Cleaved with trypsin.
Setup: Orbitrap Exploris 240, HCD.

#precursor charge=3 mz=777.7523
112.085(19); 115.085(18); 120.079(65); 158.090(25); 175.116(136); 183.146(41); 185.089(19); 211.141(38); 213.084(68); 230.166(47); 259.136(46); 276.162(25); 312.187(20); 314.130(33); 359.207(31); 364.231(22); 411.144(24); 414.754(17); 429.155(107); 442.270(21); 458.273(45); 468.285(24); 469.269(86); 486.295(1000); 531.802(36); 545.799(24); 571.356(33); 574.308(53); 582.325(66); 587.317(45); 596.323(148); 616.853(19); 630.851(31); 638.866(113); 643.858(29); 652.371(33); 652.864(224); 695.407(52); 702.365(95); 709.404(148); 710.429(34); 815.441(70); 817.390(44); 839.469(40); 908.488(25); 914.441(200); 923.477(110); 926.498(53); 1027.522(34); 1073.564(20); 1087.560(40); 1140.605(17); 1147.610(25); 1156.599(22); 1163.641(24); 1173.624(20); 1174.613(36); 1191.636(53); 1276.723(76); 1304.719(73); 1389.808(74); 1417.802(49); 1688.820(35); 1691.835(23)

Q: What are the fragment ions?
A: 175.116 [y1] | 276.162 [y2] | 486.295 [y4] | 702.365 [y6] | 817.390 [y7] | 914.441 [y8] | 1027.522 [y9] | 1140.605 [y10] | 359.207 [b1] | 458.273 [b2] | 571.356 [b3] | 364.231 [b4^2] | 545.799 [b7^2] | 1191.636 [b8] | 596.323 [b8^2] | 1304.719 [b9] | 652.864 [b9^2] | 1417.802 [b10] | 709.404 [b10^2] | 815.441 [b12^2] | 923.477 [b14^2] | 158.090 [y1-NH3] | 259.136 [y2-NH3] | 468.285 [y4-H2O] | 469.269 [y4-NH3] | 710.429 [b4-NH3] | 839.469 [b5-NH3] | 926.498 [b6-NH3] | 1073.564 [b7-NH3] | 1173.624 [b8-H2O] | 1174.613 [b8-NH3] | 587.317 [b8-H2O^2] | 643.858 [b9-H2O^2] | 1163.641 [a8] | 1276.723 [a9] | 1389.808 [a10] | 183.146 [internal LP-CO] | 185.089 [internal PD-CO] | 211.141 [internal LP] | 213.084 [internal PD] | 312.187 [internal PLT] | 314.130 [internal PDT] | 429.155 [internal PDTD] | 112.085 [imm(R-NH3)] | 120.079 [imm(F)] | 230.166 [tag ion]

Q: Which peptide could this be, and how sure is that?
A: [TMT6plex]-EVLRESFTLLPDTDPLTR
Confidence in the match: 0.99
Lower-ranked matches: none close

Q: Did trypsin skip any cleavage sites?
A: Count: 1. Location: after R4.

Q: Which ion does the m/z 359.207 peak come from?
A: For m/z 359.207, the assignment is b1: the first residue (E), charge 1+.